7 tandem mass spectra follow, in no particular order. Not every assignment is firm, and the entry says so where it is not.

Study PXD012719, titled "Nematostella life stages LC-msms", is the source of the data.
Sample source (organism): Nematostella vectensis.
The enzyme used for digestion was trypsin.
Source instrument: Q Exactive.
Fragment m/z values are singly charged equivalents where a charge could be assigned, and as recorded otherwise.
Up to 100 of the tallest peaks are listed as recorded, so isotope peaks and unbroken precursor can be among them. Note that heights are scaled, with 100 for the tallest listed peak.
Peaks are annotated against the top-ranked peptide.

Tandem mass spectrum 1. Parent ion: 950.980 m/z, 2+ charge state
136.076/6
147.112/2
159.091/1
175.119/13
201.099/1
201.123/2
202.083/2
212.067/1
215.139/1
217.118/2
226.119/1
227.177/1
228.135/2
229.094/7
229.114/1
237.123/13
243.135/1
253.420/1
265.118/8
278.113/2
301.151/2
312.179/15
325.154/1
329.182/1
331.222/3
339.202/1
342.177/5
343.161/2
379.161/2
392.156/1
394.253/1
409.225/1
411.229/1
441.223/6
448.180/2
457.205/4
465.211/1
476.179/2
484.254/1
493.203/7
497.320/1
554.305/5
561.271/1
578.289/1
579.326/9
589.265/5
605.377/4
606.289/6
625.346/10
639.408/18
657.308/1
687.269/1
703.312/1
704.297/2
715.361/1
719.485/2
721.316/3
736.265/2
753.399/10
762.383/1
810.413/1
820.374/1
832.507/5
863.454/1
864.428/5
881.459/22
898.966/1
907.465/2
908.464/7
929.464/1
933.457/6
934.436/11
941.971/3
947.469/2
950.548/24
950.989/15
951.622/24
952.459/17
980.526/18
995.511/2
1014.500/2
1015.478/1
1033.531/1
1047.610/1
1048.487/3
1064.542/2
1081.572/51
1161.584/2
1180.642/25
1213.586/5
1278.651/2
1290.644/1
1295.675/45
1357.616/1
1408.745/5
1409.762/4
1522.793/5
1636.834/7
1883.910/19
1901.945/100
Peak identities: 175.12 y1 +R, 312.18 y2 +H, 441.22 y3 +E, 554.31 y4 +L, 625.35 y5 +A, 753.40 y6 +Q, 881.46 y7 +Q, 980.53 y8 +V, 1081.57 y9 +T, 1180.64 y10 +V, 1295.68 y11 +D, 1408.75 y12 +L, 1522.79 y13 +N, 1636.83 y14 +N, 265.12 b2 +TY, 379.16 b3 +N, 493.20 b4 +N, 606.29 b5 +L, 721.32 b6 +D, 820.37 b7 +V, 863.45 y7-H2O, 864.43 y7-NH3, 1064.54 y9-NH3, 1278.65 y11-NH3, 810.41 y14-NH3²⁺, 476.18 b4-NH3, 589.27 b5-NH3, 703.31 b6-H2O, 237.12 a2, 465.21 a4, 578.29 a5, 941.97 p-H2O²⁺, 201.10 int. NN-CO, 201.12 int. VT, 215.14 int. LE-CO, 228.14 int. NL, 229.09 int. NN, 243.14 int. LE, 278.11 int. YN, 329.18 int. TVQ, 342.18 int. NNL, 343.16 int. NLD, 392.16 int. YNN, 457.21 int. NNLD, 136.08 immonium Y
Best candidate: TYNNLDVTVQQALEHR
Conf.: confident
Bond coverage: 14 of 15

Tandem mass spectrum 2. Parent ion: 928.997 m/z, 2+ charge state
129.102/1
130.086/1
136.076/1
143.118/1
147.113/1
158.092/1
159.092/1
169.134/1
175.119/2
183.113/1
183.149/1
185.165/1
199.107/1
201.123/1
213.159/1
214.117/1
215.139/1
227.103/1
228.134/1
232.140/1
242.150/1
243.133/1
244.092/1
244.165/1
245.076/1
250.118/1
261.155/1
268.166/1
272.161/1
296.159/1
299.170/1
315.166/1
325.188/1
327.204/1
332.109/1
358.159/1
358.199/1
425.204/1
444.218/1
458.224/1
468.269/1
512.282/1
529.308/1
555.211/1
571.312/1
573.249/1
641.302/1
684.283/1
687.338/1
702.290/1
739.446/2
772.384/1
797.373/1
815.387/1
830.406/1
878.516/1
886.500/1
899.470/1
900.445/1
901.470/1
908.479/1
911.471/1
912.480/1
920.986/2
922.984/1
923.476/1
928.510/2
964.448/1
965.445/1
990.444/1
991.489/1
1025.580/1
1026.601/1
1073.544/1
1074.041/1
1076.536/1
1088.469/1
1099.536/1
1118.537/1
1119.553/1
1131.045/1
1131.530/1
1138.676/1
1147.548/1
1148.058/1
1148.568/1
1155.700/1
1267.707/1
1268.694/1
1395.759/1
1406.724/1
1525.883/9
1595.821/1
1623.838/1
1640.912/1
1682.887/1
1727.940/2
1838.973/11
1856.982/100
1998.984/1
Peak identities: 175.12 y1 +R, 529.31 y5, 739.45 y7 +PL, 1155.70 y10 +LFR, 1525.88 y13 +LQE, 1640.91 y14 +D, 1727.94 y15 +S, 332.11 b3 +ESD, 573.25 b5 +LQ, 702.29 b6 +E, 1118.54 b9 +LFR, 1682.89 b15, 158.09 y1-NH3, 512.28 y5-NH3, 878.52 y8-NH3, 1025.58 y9-NH3, 1138.68 y10-NH3, 1267.71 y11-NH3, 684.28 b6-H2O, 797.37 b7-H2O, 1856.98 p
Best candidate: ESDLQELFRPLGPISR
Conf.: probable
Bond coverage: 8 of 15

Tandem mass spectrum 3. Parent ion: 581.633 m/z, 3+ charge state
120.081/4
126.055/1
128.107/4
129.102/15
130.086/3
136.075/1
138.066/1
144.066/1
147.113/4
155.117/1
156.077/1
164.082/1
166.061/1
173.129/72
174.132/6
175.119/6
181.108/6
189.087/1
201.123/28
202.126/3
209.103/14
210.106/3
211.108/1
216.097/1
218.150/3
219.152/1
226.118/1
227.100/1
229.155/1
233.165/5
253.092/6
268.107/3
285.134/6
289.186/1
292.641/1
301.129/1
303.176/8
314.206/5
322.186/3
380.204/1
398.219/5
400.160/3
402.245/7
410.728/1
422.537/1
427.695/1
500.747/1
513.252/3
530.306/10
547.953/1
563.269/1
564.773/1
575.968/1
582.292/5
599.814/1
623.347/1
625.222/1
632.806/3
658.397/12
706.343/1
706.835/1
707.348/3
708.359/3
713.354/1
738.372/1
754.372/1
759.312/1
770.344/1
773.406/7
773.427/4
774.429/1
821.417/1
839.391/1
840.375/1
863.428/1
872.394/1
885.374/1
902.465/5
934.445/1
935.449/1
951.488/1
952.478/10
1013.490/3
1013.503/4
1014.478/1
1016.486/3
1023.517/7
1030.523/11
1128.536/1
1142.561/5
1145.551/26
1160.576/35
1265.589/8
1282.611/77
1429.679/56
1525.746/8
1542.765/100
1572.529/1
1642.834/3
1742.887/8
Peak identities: 175.12 y1 +R, 303.18 y2 +Q, 402.25 y3 +V, 530.31 y4 +Q, 658.40 y5 +K, 773.43 y6 +D, 902.47 y7 +E, 1030.52 y8 +Q, 1145.55 y9 +D, 1282.61 y10 +H, 1429.68 y11 +F, 1542.77 y12 +L, 821.42 y13²⁺ +V, 547.95 y13³⁺, 201.12 b2 +TV, 314.21 b3 +L, 713.35 b6 +FHD, 1013.50 y8-NH3, 1128.54 y9-NH3, 564.77 y9-NH3²⁺, 1265.59 y10-NH3, 632.81 y10-H2O²⁺, 706.34 y11-H2O²⁺, 706.84 y11-NH3²⁺, 1525.75 y12-NH3, 173.13 a2, 1742.89 p, 253.09 int. HD, 285.13 int. FH, 398.22 int. LFH, 400.16 int. FHD, 120.08 immonium F, 174.13 a2 iso1, 202.13 b2 iso1, 774.43 y6 iso1
Best candidate: TVLFHDQEDKQVQR
Conf.: confident
Bond coverage: 13 of 13

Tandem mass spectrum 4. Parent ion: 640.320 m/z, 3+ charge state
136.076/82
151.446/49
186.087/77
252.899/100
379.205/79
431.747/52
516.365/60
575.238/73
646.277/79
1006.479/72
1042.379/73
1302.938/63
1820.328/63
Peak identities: 379.21 y3 +GFR, 575.24 b5, 646.28 b6 +A
Best candidate: [Acetyl]-AGQEFALVLDGGGPWGFR
Conf.: possible

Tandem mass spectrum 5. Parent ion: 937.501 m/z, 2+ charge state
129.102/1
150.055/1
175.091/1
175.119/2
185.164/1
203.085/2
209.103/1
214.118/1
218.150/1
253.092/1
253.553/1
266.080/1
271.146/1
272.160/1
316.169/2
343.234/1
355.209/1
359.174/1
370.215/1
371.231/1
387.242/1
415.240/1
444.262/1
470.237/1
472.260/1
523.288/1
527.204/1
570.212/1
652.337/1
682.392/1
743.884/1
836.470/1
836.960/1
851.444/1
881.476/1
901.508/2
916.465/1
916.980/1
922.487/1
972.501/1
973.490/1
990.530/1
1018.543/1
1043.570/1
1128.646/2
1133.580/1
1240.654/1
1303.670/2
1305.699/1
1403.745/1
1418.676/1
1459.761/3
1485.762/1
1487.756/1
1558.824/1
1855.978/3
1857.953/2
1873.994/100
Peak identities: 218.15 y2 +AK, 355.21 y3 +H, 470.24 y4 +D, 682.39 y6 +LV, 881.48 y8 +AQ, 1018.54 y9 +H, 1133.58 y10 +D, 1303.67 y12 +GI, 652.34 y12²⁺, 1459.76 y14 +GV, 1558.82 y15 +V, 836.47 y16²⁺ +L, 203.09 b2 +MA, 316.17 b3 +L, 415.24 b4 +V, 472.26 b5 +G, 1305.70 b13, 129.10 y1-H2O, 175.09 a2, 387.24 a4, 444.26 a5, 1873.99 p
Best candidate: MALVGVGIDHAQLVDHAK
Conf.: probable
Bond coverage: 13 of 17

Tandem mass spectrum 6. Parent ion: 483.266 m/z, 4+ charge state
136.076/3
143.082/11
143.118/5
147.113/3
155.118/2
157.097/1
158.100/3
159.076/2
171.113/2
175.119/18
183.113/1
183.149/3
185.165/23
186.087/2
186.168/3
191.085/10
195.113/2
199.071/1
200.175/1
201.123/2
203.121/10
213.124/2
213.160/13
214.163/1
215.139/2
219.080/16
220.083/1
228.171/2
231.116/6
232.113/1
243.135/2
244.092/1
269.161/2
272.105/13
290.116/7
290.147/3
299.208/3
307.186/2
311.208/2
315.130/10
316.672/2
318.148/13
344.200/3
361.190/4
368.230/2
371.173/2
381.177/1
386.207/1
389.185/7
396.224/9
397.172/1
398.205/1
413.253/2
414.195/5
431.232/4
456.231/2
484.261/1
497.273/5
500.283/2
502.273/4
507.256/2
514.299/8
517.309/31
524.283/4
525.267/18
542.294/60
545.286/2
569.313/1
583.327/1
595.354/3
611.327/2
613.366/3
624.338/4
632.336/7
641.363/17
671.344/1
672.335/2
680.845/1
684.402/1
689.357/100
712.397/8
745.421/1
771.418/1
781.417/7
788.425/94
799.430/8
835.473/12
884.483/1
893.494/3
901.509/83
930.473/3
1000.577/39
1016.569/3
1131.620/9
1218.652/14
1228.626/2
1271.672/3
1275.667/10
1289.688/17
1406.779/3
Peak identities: 175.12 y1 +R, 290.15 y2 +D, 517.31 y4 +VK, 632.34 y5 +D, 316.67 y5²⁺, 689.36 y6 +G, 788.43 y7 +V, 901.51 y8 +L, 1000.58 y9 +V, 1131.62 y10 +M, 1218.65 y11 +S, 1289.69 y12 +A, 228.17 b2 +KV, 299.21 b3 +A, 413.25 b4 +N, 542.29 b5 +E, 641.36 b6 +V, 712.40 b7 +A, 799.43 b8 +S, 930.47 b9 +M, 500.28 y4-NH3, 671.34 y6-H2O, 672.34 y6-NH3, 386.21 y7-NH3²⁺, 884.48 y8-NH3, 1271.67 y12-H2O, 396.22 b4-NH3, 524.28 b5-H2O, 525.27 b5-NH3, 624.34 b6-NH3, 781.42 b8-H2O, 200.18 a2, 514.30 a5, 613.37 a6, 684.40 a7, 143.12 int. VA-CO, 157.10 int. VG, 159.08 int. AS, 171.11 int. VA, 185.17 int. VL-CO, 186.09 int. AN, 191.09 int. SM-CO, 203.12 int. MV-CO, 213.16 int. VL, 219.08 int. SM, 231.12 int. MV, 244.09 int. NE, 272.11 int. ASM-H2O, 290.12 int. ASM, 315.13 int. ANE, 318.15 int. SMV, 344.20 int. MVL, 389.19 int. VASM, 414.20 int. VANE, 431.23 int. SMVL, 186.17 int. VL-CO iso1, 214.16 int. VL iso1, 220.08 int. SM iso1
Best candidate: KVANEVASMVLVGDVKDR
Conf.: confident
Bond coverage: 15 of 17

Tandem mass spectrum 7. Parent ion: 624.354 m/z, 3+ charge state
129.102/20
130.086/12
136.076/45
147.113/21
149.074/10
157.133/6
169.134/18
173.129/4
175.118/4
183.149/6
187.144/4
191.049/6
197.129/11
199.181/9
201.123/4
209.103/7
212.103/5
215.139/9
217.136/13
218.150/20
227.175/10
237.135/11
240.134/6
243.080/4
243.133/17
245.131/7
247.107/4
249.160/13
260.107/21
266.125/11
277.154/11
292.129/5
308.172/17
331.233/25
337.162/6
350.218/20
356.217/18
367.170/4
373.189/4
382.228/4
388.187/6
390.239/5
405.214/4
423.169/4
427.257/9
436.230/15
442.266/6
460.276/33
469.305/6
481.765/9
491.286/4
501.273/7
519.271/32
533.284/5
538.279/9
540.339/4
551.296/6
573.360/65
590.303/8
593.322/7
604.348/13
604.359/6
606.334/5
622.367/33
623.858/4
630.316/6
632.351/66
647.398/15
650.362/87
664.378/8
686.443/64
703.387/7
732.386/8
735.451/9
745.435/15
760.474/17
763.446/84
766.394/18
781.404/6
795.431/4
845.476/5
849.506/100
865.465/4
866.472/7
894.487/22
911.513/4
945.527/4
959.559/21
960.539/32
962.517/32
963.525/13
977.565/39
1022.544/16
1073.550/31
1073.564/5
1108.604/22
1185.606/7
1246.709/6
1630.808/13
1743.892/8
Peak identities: 147.11 y1 +K, 218.15 y2 +A, 331.23 y3 +L, 460.28 y4 +E, 573.36 y5 +L, 686.44 y6 +I, 849.51 y7 +Y, 977.57 y8 +Q, 1108.60 y9 +M, 308.17 b3 +VAH, 436.23 b4 +Q, 650.36 b6 +TI, 763.45 b7 +I, 382.23 b7²⁺, 894.49 b8 +M, 1022.54 b9 +Q, 1185.61 b10 +Y, 129.10 y1-H2O, 130.09 y1-NH3, 201.12 y2-NH3, 442.27 y4-H2O, 959.56 y8-H2O, 960.54 y8-NH3, 519.27 b5-H2O, 632.35 b6-H2O, 745.44 b7-H2O, 622.37 a6, 735.45 a7, 187.14 int. TI-CO, 197.13 int. TI-H2O, 199.18 int. II-CO, 209.10 int. AH, 215.14 int. TI, 217.14 int. IM-CO, 227.18 int. II, 243.13 int. LE, 245.13 int. IM, 249.16 int. YI-CO, 260.11 int. MQ, 266.13 int. HQ, 277.15 int. YI, 292.13 int. QY, 337.16 int. AHQ, 356.22 int. ILE, 367.17 int. HQT, 373.19 int. IMQ, 390.24 int. YIL, 405.21 int. QYI, 423.17 int. MQY, 427.26 int. LELA, 469.31 int. ILEL, 136.08 immonium Y
Best candidate: VAHQTIIMQYILELAK
Conf.: confident
Bond coverage: 12 of 15